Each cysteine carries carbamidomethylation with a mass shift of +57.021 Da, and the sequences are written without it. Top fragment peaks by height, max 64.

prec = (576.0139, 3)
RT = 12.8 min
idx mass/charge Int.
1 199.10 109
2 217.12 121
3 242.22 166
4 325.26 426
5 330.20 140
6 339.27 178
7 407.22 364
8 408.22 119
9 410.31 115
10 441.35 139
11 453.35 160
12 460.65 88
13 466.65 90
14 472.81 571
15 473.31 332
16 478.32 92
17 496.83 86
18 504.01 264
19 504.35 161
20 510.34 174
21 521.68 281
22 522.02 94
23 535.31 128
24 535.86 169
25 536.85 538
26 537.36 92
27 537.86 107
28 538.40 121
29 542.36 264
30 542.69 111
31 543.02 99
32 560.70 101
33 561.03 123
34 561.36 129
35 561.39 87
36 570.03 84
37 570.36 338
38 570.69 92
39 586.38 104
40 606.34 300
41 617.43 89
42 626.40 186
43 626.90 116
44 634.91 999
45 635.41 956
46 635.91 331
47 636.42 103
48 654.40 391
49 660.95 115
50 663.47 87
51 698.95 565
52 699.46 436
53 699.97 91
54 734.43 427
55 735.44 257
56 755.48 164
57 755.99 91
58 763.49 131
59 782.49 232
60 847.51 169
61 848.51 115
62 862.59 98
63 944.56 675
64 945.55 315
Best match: TDIKPVKPIKAKPQY
Conf.: 99%
Error: +0.6 ppm | Bonds covered: 11 of 14 | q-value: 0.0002
Matched peaks: y3 (407.22); y4 (535.31); y5 (606.34); y6 (734.43); y7 (847.51); y8 (944.56); y8^2+ (472.81); y9^2+ (536.85); y10^2+ (586.38); y11^2+ (634.91); y12^2+ (698.95); y13^2+ (755.48); b2 (217.12); b3 (330.20); b6 (654.40); b7 (782.49); b9^2+ (496.83); b10^2+ (561.03); b2-18 (199.10); precursor-18^3+ (570.36); y3 M+1 (408.22); y6 M+1 (735.44); y7 M+1 (848.51); y8 M+1 (945.55)

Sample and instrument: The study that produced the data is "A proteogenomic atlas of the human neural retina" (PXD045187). Source organism: Homo sapiens. Sample details: material: neural retina; clinical group: healthy (no visual impairment). Digestion of the proteins employed chymotrypsin. The experiment used timsTOF Pro 2 as its mass spectrometer. Fragment tolerance: 0.5 m/z.